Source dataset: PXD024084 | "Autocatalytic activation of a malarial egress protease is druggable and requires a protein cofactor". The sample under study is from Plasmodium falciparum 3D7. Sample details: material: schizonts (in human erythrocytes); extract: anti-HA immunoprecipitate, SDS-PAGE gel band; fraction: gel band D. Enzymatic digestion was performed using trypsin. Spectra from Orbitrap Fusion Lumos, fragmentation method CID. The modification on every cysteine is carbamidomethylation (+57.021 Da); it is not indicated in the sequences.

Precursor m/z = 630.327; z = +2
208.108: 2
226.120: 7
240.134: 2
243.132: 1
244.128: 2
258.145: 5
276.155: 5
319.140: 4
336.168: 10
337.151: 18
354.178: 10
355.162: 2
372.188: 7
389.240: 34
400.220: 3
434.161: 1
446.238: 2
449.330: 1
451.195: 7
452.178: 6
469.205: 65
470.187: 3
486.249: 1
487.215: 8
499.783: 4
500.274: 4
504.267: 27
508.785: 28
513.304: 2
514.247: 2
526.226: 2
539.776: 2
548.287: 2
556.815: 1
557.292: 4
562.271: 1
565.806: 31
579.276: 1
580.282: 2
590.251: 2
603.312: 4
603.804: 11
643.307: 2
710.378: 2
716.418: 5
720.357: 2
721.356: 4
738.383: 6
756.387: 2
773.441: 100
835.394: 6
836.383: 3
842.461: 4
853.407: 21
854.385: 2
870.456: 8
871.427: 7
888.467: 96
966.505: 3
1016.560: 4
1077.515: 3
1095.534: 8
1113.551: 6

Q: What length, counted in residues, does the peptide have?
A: The peptide has 11 residues.

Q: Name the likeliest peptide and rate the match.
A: ENKN(+0.98)GVIDLEK
Reliability: 99%
Other contenders: none found

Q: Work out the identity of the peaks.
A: 773.441 y7+ | 888.467 y8+ | 469.205 b4-H2O+ | 389.240 y3+ | 565.806 y10++ | 508.785 y9++ | 504.267 y4+ | 853.407 b8-H2O+ | 354.178 b3-H2O+ | 870.456 y8-H2O+ | 1095.534 b10-H2O+ | 487.215 b4+ | 372.188 b3+ | 738.383 b7-H2O+ | 1113.551 b10+ | 276.155 y2+ | 716.418 y6+ | 258.145 y2-H2O+ | 557.292 y10-NH3++ | 500.274 y9-NH3++ | 1016.560 y9+ | 499.783 y9-H2O++ | 400.220 int. KN(+0.98)GV | 470.187 b4-NH3+ | 355.162 b3-NH3+ | 854.385 b8-NH3+ | 244.128 int. KN(+0.98) | 756.387 b7+ | 643.307 b6+ | 526.226 b5-H2O+ | 243.132 int. LE

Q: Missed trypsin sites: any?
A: 1 found, after K3.

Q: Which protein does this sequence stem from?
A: Serine-repeat antigen protein 6 (SERA6, Q9TY96), residues 587 to 597.

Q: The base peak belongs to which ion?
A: The peak at m/z 773.441 belongs to y7+, i.e. the last 7 residues (GVIDLEK), charge 1+.

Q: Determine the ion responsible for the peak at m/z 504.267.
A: m/z 504.267 = y4+; the last 4 residues (DLEK), charge 1+.